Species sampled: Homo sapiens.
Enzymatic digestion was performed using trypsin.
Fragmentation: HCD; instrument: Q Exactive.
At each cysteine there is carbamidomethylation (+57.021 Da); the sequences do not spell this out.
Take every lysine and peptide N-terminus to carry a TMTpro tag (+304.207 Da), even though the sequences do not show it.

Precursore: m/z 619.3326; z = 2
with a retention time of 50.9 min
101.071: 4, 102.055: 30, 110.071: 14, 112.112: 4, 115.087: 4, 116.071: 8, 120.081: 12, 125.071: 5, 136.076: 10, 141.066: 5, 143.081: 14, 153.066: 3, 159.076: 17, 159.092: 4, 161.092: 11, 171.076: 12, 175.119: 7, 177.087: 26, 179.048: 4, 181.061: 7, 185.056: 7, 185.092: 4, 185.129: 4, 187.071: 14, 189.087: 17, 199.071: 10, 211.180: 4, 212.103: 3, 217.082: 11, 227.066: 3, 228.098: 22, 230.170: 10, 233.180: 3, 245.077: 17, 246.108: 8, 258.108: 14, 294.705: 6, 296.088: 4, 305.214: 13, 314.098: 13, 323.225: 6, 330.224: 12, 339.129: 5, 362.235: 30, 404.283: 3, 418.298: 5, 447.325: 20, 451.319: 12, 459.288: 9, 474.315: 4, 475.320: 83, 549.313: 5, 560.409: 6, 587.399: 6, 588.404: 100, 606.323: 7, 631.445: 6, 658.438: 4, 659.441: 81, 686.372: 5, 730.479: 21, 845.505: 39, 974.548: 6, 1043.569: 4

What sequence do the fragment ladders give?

Precursor m/z = 619.3326, charge = 2+, neutral mass = 1236.651 Da.

For the b series, read from the N-terminus and start from a proton (1.007):
b1 362.235: +361.228 = G with the terminal +304.21
b2 475.320: +113.085 = L/I
b3 588.404: +113.084 = L/I
b4 659.441: +71.037 = A
b5 730.479: +71.038 = A
b6 845.505: +115.026 = D
b7 974.548: +129.043 = E
(MH+ - H2O) less the final b ion: 245.10 = possibly M + N

These steps get as far as GLLAADE<gap 245.10>, leaving the gaps open. Each L may be isoleucine.

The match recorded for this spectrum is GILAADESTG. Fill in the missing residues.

245.10: STG, 245.101 by calculation
Whole peptide: calculated 1236.652 Da, measured 1236.651.

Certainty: near certain
Ion assignments:
* 177.087 = y2
* 362.235 = b1
* 475.320 = b2
* 588.404 = b3
* 659.441 = b4
* 730.479 = b5
* 845.505 = b6
* 974.548 = b7
* 159.076 = y2-H2O
* 246.108 = y3-H2O
* 1043.569 = b8-H2O
* 447.325 = a2
* 560.409 = a3
* 631.445 = a4
* 115.087 = int. AA-CO
* 143.081 = int. AA
* 161.092 = int. ST-CO
* 171.076 = int. ST-H2O
* 185.129 = int. LA
* 187.071 = int. AD
* 189.087 = int. ST
* 199.071 = int. ES-H2O
* 217.082 = int. ES
* 227.066 = int. DE-H2O
* 245.077 = int. DE
* 258.108 = int. AAD
* 102.055 = immonium E
* 305.214 = whole tag